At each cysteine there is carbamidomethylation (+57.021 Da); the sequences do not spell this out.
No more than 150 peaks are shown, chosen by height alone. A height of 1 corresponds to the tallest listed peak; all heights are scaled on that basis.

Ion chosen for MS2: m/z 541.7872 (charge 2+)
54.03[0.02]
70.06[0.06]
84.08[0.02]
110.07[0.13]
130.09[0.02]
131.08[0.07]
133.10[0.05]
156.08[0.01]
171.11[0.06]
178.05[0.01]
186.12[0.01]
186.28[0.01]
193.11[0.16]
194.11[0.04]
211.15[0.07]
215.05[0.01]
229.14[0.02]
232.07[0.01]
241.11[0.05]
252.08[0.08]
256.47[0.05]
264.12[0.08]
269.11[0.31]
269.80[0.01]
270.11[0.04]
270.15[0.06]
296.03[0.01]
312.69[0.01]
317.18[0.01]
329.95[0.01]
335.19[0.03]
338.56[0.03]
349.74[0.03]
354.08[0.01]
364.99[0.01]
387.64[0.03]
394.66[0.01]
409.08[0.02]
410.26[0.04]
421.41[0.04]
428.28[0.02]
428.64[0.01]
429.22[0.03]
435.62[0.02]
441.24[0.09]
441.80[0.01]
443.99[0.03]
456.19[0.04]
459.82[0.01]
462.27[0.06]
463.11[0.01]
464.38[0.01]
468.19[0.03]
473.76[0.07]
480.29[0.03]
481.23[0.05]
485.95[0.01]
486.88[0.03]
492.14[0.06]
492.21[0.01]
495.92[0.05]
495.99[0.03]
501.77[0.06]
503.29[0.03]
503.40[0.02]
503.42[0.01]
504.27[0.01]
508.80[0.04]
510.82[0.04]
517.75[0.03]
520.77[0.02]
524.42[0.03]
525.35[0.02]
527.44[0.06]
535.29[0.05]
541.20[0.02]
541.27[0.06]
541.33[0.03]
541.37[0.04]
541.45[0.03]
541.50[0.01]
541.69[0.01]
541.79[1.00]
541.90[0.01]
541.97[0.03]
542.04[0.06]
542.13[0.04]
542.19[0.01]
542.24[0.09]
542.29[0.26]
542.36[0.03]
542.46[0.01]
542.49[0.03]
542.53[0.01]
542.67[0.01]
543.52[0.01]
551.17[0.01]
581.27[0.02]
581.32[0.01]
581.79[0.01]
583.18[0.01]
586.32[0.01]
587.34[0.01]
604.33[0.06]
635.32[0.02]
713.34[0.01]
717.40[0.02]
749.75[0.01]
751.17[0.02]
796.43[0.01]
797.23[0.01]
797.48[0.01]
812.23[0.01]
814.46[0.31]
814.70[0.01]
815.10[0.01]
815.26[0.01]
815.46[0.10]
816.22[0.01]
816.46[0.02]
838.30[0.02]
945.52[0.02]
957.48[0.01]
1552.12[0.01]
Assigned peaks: 335.19 -> y(3) +TSK, 503.29 -> y(5) +PA, 604.33 -> y(6) +T, 814.46 -> y(8) +PL, 945.52 -> y(9) +M, 269.11 -> b(2) +HM, 130.09 -> y(1)-NH3, 317.18 -> y(3)-H2O, 586.32 -> y(6)-H2O, 241.11 -> a(2), 541.79 -> prec^2+, 270.15 -> int. TPA, 581.32 -> int. PLTPAT, 70.06 -> imm(P), 110.07 -> imm(H), 270.11 -> b(2) 13C
ID: HMPLTPATSK (high, 98%)
Theoretical neutral mass: 1081.5590 Da; Intensity explained: 40%; Backbone bonds with an ion: 5 of 9

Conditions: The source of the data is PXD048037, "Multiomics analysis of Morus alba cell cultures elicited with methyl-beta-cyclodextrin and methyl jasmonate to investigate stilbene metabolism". Species: Morus alba. Conditions of this sample: material: suspension culture cells; extract: total protein, phenol extraction, tryptic digest; time: 48 h. Proteins were subjected to digestion with trypsin. How were the spectra acquired? On 6550 iFunnel Q-TOF LC/MS, using CID.